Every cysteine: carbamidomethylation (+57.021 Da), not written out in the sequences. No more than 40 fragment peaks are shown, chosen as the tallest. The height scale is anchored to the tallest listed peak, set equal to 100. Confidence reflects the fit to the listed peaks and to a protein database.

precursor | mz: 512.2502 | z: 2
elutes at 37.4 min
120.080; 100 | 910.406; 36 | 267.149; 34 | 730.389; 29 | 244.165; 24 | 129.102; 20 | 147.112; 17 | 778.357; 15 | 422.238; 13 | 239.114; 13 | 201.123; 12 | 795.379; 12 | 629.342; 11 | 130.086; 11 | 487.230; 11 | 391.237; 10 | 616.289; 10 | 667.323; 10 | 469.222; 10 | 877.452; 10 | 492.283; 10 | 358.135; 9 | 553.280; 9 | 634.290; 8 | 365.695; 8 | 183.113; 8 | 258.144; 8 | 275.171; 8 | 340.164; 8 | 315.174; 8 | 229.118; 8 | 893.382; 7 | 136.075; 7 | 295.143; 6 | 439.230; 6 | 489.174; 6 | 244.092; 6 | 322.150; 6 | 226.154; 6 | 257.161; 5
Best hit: IDQNMFQK
Assignment confidence: 0.99
Modified residues: none | Bond coverage: 7 of 7 | Neutral mass: 1022.486 Da | Termini: one end was not made by the enzyme | Order not fixed by the main ion series: none
Ion assignments: [(120.080, "immonium F"), (129.102, "y1-H2O"), (130.086, "y1-NH3"), (147.112, "y1"), (201.123, "a2"), (229.118, "b2"), (244.092, "internal DQ"), (257.161, "y2-H2O"), (258.144, "y2-NH3"), (275.171, "y2"), (358.135, "internal DQN"), (422.238, "y3"), (489.174, "internal DQNM"), (553.280, "y4"), (667.323, "y5"), (778.357, "y6-NH3"), (795.379, "y6"), (893.382, "y7-NH3"), (910.406, "y7")]

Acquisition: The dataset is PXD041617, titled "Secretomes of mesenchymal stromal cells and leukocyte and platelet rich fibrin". The sample was prepared from Homo sapiens. Sample conditions: material: L-PRF conditioned medium; extract: conditioned medium, 3 kDa ultrafiltration. The peptides come from proteins digested with trypsin. Spectra from LTQ Orbitrap Elite, fragmentation method HCD.